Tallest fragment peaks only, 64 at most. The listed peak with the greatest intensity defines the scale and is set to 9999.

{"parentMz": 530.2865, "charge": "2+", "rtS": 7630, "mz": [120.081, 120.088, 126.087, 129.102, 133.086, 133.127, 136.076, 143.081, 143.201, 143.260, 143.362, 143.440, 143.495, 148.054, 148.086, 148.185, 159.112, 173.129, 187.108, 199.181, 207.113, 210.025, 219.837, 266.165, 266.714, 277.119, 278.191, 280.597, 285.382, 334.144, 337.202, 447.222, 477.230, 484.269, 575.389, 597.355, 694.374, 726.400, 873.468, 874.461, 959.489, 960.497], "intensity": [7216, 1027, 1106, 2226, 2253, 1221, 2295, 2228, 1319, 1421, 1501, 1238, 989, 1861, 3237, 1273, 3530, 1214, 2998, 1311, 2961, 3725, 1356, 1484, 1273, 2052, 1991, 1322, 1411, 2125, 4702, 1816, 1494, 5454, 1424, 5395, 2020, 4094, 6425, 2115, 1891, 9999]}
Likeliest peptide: VSFELFADK(+4.03) (0.99)
PTMs: a SILAC label on K9; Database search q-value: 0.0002; Protein match: Peptidyl-prolyl cis-trans isomerase A (PPIA, P62937); Taxon: Homo sapiens; Observed mass: 1058.558 Da; Order taken from the database: D8-K9
Peaks accounted for: y8 at 960.497 | imm. F at 120.081 | y7 at 873.468 | y4 at 484.269 | y5 at 597.355 | y3 at 337.202 | y6 at 726.400 | a2 at 159.112 | b2 at 187.108 | int FE at 277.119 | int LFAD at 447.222 | y2 at 266.165 | y1-H2O at 133.127

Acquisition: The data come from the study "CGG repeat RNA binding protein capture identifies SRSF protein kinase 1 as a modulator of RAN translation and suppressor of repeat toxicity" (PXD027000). Organism: Homo sapiens. The study captures proteins bound to CGG repeat RNA inside cells to find regulators of repeat-associated non-AUG (RAN) translation in FXTAS. HEK293T cells were SILAC-labelled, with light cells expressing a PP7-tagged AUG-nLuc control RNA, medium cells a CGG100 repeat RNA and heavy cells a GGGGCC70 repeat RNA. Tagged RNAs were pulled down via FLAG-tagged PP7 coat protein under basal conditions or after thapsigargin-induced stress, in two independent experiments. Experimental condition: strain: HEK293T; material: cells; extract: FLAG pull-down of PP7-tagged RNA. The enzyme used for digestion was trypsin. Spectra were recorded on Orbitrap Fusion using HCD fragmentation.